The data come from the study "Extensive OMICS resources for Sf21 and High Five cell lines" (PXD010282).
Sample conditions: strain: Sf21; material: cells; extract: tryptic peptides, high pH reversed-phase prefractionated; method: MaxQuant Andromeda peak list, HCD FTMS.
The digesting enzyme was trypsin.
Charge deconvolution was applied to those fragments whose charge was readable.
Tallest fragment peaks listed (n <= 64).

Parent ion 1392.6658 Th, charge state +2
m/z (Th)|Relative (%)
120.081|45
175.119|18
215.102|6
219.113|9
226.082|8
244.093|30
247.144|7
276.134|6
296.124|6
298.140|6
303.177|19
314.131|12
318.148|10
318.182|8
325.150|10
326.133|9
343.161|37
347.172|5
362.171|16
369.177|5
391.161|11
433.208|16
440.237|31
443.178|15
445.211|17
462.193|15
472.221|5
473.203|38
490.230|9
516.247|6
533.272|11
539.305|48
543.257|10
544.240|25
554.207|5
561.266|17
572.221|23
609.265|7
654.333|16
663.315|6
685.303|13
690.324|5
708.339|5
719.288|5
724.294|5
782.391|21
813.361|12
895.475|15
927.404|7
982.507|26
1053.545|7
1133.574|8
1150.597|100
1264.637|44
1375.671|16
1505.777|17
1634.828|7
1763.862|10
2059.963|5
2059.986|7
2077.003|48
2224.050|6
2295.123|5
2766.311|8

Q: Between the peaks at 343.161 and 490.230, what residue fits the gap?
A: For a gap of 147.069, the match is phenylalanine (F), with residue mass 147.068.

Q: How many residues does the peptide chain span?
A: Its length is 24 residues.

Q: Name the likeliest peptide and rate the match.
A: QDVFAFPSEEELQNPASLQDVHQR (99%)

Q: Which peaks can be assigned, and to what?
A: 120.081 [immonium F], 175.119 [y1], 215.102 [DV internal], 219.113 [FA internal], 226.082 [b2-H2O], 244.093 [b2], 247.144 [VF internal], 303.177 [y2], 318.182 [VFA internal], 325.150 [b3-H2O], 326.133 [b3-NH3], 343.161 [b3], 362.171 [DVF internal], 433.208 [DVFA internal], 440.237 [y3], 443.178 [PSEE internal], 472.221 [b4-H2O], 473.203 [b4-NH3], 490.230 [b4], 533.272 [a5], 539.305 [y4], 543.257 [b5-H2O], 544.240 [b5-NH3], 561.266 [b5], 572.221 [PSEEE internal], 654.333 [y5], 685.303 [PSEEEL internal], 690.324 [b6-H2O], 708.339 [b6], 782.391 [y6], 895.475 [y7], 982.507 [y8], 1053.545 [y9], 1133.574 [y10-NH3], 1150.597 [y10], 1264.637 [y11], 1375.671 [y12-NH3], 1505.777 [y13], 1634.828 [y14], 1763.862 [y15], 2059.963 [y18-NH3], 2077.003 [y18], 2224.050 [y19]

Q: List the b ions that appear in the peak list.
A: b2, b3, b4, b5 and b6.

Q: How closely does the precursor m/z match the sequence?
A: +0.7 ppm, based on a calculated m/z of 1392.6648.

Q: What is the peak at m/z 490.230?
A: m/z: 490.230 | Ion: b4 | Description: the first 4 residues (QDVF), charge 1+